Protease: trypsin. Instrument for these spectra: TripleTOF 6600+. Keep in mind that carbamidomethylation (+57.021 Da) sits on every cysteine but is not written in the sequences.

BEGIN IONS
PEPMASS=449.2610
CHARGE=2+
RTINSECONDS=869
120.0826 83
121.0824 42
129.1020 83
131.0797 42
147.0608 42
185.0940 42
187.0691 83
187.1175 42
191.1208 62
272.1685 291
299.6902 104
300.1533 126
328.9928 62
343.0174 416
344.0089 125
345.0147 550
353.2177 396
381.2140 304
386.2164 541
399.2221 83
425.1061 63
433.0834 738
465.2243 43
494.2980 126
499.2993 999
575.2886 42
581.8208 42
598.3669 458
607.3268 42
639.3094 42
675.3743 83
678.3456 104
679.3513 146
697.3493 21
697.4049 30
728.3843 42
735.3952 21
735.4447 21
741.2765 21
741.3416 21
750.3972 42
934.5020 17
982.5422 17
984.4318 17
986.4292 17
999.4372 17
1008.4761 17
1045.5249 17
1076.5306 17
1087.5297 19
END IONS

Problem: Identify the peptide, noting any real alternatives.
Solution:
  EGLVLNPR 0.99

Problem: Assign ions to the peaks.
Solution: 187.0691 = b2, 272.1685 = y2, 299.6902 = y5^2, 300.1533 = b3, 381.2140 = b4-H2O, 386.2164 = y3, 399.2221 = b4, 494.2980 = b5-H2O, 499.2993 = y4, 598.3669 = y5

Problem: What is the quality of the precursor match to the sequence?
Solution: The calculated value is m/z 449.2613, and the resulting error is -0.6 ppm.

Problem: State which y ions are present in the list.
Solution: y2, y3, y4 and y5.